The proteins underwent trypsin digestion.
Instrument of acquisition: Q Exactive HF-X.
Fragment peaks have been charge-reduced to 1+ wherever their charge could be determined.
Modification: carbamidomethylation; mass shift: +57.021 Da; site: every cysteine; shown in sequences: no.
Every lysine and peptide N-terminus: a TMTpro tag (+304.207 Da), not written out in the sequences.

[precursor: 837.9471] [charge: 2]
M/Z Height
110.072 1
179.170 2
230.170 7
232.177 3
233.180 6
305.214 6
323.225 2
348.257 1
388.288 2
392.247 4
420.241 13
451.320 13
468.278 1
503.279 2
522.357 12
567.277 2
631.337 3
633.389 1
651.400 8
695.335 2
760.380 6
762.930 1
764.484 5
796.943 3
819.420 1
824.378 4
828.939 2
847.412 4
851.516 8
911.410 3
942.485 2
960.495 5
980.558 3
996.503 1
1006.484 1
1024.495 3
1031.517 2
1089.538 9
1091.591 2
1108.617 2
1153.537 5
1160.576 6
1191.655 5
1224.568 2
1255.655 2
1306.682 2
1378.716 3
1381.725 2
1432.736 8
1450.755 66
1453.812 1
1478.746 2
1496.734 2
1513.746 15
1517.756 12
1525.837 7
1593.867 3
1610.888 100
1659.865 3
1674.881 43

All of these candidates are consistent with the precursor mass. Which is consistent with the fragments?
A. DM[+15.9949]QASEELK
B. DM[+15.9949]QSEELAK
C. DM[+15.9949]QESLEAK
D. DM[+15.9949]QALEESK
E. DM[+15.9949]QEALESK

C
Matches among the b and y ions: 8 for A, 12 for B, 16 for C, 8 for D and 10 for E.

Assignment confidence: 99%
Assignments: 1674.881 -> parent, 420.241 -> b(1), 451.320 -> y(1), 522.357 -> y(2), 1089.538 -> b(7)-CH4SO, 651.400 -> y(3), 851.516 -> y(5), 760.380 -> b(4)-CH4SO, 305.214 -> intact tag, 1160.576 -> b(8)-CH4SO, 1191.655 -> y(8)-CH4SO, 1153.537 -> b(7), 960.495 -> b(6)-CH4SO, 764.484 -> y(4), 392.247 -> a(1), 847.412 -> b(5)-CH4SO, 824.378 -> b(4), 980.558 -> y(6), 631.337 -> b(3)-CH4SO, 911.410 -> b(5), 1024.495 -> b(6), 1224.568 -> b(8), 1108.617 -> y(7), 503.279 -> b(2)-CH4SO, 828.939 -> parent-H2O 2+, 1091.591 -> y(7)-NH3, 1255.655 -> y(8), 695.335 -> b(3), 567.277 -> b(2), 633.389 -> y(3)-H2O, 996.503 -> a(6), 1006.484 -> b(6)-H2O